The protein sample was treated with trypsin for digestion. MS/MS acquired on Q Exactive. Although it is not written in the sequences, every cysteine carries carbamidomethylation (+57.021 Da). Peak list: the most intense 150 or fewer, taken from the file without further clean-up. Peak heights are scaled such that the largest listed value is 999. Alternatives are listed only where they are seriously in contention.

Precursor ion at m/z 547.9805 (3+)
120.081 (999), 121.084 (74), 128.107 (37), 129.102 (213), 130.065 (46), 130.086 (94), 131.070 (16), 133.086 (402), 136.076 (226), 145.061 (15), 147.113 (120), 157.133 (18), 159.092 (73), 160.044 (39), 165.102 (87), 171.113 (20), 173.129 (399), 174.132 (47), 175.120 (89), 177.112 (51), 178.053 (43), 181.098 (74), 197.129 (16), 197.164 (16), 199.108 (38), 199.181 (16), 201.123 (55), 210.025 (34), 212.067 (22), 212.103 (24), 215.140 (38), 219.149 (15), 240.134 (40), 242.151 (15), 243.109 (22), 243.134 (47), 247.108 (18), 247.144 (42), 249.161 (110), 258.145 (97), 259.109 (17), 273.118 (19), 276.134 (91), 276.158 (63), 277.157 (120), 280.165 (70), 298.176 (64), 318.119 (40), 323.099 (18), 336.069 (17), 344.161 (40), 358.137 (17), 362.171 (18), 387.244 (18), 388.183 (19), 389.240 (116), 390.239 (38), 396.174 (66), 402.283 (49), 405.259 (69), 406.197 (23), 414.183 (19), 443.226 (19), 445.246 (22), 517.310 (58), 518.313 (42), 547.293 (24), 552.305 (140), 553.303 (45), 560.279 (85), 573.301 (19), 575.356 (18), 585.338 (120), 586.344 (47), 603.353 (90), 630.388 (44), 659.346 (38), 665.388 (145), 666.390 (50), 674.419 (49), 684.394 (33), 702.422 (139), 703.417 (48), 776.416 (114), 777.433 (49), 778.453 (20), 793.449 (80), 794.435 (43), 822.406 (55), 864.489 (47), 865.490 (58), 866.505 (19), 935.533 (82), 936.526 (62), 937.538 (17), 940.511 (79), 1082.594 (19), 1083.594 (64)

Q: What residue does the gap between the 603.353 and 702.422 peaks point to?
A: The two peaks differ by 99.069; this matches valine (V), residue mass 99.068.

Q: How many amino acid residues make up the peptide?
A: Residue count: 13.

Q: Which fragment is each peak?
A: 147.113: y1 +K; 276.158: y2 +E; 389.240: y3 +L; 552.305: y4 +Y; 665.388: y5 +L; 793.449: y6 +Q; 940.511: y7 +F; 603.353: b5; 702.422: b6 +V; 129.102: y1-H2O; 130.086: y1-NH3; 258.145: y2-H2O; 776.416: y6-NH3; 387.244: b3-H2O; 585.338: b5-H2O; 575.356: a5; 171.113: internal PT-CO; 173.129: internal TV-CO; 181.098: internal PT-H2O; 199.108: internal PT; 201.123: internal TV; 215.140: internal LE-CO; 219.149: internal VF-CO; 242.151: internal QL; 243.134: internal LE; 247.144: internal VF; 249.161: internal IY-CO; 276.134: internal FQ; 277.157: internal IY; 280.165: internal PTV-H2O; 298.176: internal PTV; 344.161: internal YPT-H2O; 362.171: internal YPT; 390.239: internal LYL; 406.197: internal YLE; 445.246: internal PTVF; 573.301: internal PTVFQ; 120.081: immonium F; 136.076: immonium Y; 121.084: immonium F M+1; 174.132: internal TV-CO M+1; 553.303: y4 M+1; 586.344: b5-H2O M+1; 666.390: y5 M+1

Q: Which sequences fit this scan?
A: KIYPTVFQLYLEK
Posterior probability: 0.99

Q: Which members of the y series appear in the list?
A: y1, y2, y3, y4, y5, y6 and y7.

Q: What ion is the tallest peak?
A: m/z: 120.081 | Ion: immonium F | Description: the immonium ion of phenylalanine